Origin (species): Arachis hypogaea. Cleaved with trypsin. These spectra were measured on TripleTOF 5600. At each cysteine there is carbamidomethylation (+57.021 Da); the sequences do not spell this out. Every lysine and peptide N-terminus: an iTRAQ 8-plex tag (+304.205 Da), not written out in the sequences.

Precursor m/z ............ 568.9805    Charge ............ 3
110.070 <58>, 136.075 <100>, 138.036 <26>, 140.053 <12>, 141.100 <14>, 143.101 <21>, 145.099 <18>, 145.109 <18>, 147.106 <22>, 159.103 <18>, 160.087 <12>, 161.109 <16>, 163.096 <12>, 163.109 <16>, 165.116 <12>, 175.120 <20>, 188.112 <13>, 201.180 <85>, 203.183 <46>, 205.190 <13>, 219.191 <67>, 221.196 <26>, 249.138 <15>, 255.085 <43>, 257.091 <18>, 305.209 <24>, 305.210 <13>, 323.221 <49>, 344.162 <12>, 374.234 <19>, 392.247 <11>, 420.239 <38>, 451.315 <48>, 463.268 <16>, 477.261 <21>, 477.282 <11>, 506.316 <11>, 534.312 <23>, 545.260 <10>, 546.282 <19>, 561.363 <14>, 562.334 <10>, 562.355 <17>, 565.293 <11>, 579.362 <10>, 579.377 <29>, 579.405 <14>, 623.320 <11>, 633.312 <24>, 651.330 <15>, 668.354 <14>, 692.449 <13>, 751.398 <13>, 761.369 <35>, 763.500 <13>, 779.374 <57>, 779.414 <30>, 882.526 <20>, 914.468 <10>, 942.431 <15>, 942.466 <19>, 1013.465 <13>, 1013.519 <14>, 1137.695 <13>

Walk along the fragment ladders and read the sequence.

Precursor m/z = 568.9805, charge = 3+, neutral mass = 1703.920 Da.

Series: y; read from: C-terminus; start: water plus a proton (19.018):
y1 451.315: +432.297 = K(+304.21)
y2 579.377: +128.062 = Q
y3 692.449: +113.072 = L/I
y4 763.500: +71.051 = A
Remainder from the last y ion to MH+: 941.43 = a gap, not read here

b ions in order from the N-terminus, measured from a proton (1.007):
b1 420.239: +419.232 = perhaps D, after taking off the terminal +304.21
b2 477.261: +57.022 = G
b4 651.330: +174.069 = perhaps S + S
b5 779.374: +128.044 = Q
b6 942.431: +163.057 = Y
b7 1013.465: +71.034 = A
Interval from the last b ion to the full peptide (MH+ less H2O): 673.45 = a gap, not read here

What the steps support is <419.232>G<174.069>QYALQK; they leave the rest open. L = Leu or Ile.

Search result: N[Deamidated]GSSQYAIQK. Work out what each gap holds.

The gap of 419.232 is [iTRAQ8plex]-N[Deamidated], calculated 419.232.
The gap of 174.069 is SS, calculated 174.064.
The whole peptide comes to 1703.930 Da, against 1703.920 measured.

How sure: very strong
Assigned peaks:
imm. Y	136.075
tag ion	305.210
a1	392.247
b1	420.239
y1	451.315
b2	477.261
b3-H2O	546.282
y2-H2O	561.363
y7-H2O 2+	562.334
y2-NH3	562.355
y2	579.377
b4-H2O	633.312
b4	651.330
y3	692.449
b5-H2O	761.369
y4	763.500
b5	779.374
b6	942.431
b7	1013.465